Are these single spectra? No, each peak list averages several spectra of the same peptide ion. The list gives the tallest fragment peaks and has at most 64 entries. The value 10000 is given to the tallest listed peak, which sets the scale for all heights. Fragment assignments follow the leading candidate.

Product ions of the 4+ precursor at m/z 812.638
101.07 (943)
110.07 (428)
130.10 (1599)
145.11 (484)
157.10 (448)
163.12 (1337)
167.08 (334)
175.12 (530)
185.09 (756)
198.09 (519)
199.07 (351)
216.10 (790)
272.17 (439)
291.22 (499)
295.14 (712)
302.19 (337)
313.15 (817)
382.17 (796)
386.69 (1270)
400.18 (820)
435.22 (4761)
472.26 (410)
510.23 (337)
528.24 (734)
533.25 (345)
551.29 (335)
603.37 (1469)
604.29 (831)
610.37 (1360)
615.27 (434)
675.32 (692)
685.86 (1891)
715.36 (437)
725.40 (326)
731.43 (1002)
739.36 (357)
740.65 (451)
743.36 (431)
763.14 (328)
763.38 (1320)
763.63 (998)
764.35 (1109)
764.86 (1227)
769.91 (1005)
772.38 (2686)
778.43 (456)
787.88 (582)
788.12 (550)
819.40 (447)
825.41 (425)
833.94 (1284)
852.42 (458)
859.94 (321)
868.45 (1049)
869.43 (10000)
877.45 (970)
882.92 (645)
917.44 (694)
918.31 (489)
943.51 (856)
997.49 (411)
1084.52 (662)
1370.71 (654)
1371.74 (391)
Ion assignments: 175.12 y1 +R | 272.17 y2 +P | 533.25 y4 +C(+57.02)T | 604.29 y5 +A | 675.32 y6 +A | 772.38 y7 +P | 386.69 y7++ | 869.43 y8 +P | 435.22 y8++ | 997.49 y9 +Q | 1084.52 y10 +S | 603.37 b3 +(+144.10)-AK(+144.10)D | 302.19 b3++ | 731.43 b4 +Q | 943.51 b6 +PD | 472.26 b6++ | 551.29 b8++ +GT | 882.92 b14++ | 1370.71 b11-H3PO4 | 685.86 b11-H3PO4++ | 769.91 b13-H3PO4++ | 833.94 b14-H3PO4++ | 877.45 b15-H3PO4++ | 917.44 b15-H2O++ | 157.10 int(SP-CO) | 167.08 int(SP-H2O) | 185.09 int(SP) | 198.09 int(QS-H2O) | 216.10 int(QS) | 295.14 int(QSP-H2O) | 313.15 int(QSP) | 400.18 int(QSPS) | 528.24 int(PSQSQ) | 101.07 imm Q | 145.11 intact tag
Possible peptides:
1) (+144.10)-AK(+144.10)DQPDGTSLS(+79.97)PAQSPSQSQPPAAC(+57.02)TPR (75%)
2) (+144.10)-AK(+144.10)DQPDGTS(+79.97)LSPAQSPSQSQPPAAC(+57.02)TPR (20%)
Protein: Myosin phosphatase Rho-interacting protein (Mprip, P97434)

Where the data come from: Taxon: Mus musculus. Note that fragmentation was by HCD.